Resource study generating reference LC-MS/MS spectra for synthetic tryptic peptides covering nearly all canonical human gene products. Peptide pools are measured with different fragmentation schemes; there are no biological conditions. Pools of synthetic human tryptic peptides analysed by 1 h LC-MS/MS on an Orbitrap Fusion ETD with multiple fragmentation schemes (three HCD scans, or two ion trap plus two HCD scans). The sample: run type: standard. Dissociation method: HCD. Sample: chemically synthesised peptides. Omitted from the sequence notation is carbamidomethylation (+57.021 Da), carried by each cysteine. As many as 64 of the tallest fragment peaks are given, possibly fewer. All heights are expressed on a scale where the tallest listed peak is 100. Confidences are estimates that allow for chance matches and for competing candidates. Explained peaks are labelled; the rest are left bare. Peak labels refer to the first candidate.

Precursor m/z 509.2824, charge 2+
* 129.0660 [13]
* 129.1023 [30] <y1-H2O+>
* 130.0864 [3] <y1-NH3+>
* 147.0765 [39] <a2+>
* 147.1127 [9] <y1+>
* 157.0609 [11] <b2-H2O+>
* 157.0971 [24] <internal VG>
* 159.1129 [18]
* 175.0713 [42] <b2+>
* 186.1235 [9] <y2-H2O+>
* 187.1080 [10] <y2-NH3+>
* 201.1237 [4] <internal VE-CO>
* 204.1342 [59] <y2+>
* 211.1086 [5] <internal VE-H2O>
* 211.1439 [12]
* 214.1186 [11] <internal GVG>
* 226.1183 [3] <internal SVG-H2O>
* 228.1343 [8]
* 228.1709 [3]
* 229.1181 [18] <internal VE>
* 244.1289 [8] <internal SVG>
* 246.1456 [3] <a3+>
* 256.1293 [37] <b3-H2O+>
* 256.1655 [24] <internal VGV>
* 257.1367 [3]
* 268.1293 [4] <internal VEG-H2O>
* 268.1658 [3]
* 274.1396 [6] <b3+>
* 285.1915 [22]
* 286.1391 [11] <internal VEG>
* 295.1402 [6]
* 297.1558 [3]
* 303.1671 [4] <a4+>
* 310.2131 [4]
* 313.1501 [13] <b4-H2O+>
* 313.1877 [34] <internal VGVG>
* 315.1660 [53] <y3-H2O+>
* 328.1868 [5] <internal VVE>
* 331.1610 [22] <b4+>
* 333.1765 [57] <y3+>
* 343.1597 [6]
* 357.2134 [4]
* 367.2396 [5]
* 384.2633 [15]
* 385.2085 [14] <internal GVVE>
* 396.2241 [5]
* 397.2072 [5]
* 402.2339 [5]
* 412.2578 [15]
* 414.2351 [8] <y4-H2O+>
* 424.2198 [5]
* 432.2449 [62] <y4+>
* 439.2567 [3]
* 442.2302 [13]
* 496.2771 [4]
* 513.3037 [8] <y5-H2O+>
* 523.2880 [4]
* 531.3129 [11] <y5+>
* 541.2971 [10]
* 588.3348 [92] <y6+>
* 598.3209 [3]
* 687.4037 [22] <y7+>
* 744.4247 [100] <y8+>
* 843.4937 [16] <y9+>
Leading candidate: SSVGVGVVEGK
Probability: 99%
Calculated mass: 1016.5502 Da
Precursor error: +0.0 ppm
Intensity explained: 82%